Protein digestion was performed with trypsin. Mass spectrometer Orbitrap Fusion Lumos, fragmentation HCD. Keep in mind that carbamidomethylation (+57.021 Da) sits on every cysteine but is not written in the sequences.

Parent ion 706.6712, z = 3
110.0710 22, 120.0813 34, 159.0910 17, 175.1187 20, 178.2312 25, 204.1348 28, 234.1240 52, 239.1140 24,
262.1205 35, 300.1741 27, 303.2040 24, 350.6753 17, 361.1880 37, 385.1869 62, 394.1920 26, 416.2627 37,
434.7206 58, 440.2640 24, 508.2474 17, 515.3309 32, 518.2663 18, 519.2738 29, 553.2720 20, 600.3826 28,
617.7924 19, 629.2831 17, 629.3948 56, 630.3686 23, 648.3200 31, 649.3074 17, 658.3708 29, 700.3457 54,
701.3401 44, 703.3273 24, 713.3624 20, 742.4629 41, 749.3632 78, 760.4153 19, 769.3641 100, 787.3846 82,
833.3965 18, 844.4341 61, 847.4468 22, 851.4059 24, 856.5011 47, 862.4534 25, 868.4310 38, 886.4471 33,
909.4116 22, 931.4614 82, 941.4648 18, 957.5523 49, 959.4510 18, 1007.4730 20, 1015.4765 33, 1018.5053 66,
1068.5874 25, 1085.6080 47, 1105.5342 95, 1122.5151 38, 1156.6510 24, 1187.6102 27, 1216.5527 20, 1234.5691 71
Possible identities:
- LWLEGNPWDCSCALGALR (confidence 90%)
Modified residues: only the fixed ones | Formula: C93H140N26O27S2 | Intensity explained: 12%
Annotated peaks: 175.1187 [y1], 416.2627 [y4], 600.3826 [y6], 760.4153 [y7], 847.4468 [y8], 1007.4730 [y9], 1122.5151 [y10], 703.3273 [y12++], 300.1741 [b2], 713.3624 [b6], 159.0910 [Imm-W]
Likely co-fragmented peptide: NFVQQFSLAGATNLNGGLLR (3+), giving 262.1205 [b2], 361.1880 [b3], 515.3309 [y5], 742.4629 [y7], 851.4059 [b7], 856.5011 [y8], 957.5523 [y9], 1085.6080 [y11], 1156.6510 [y12]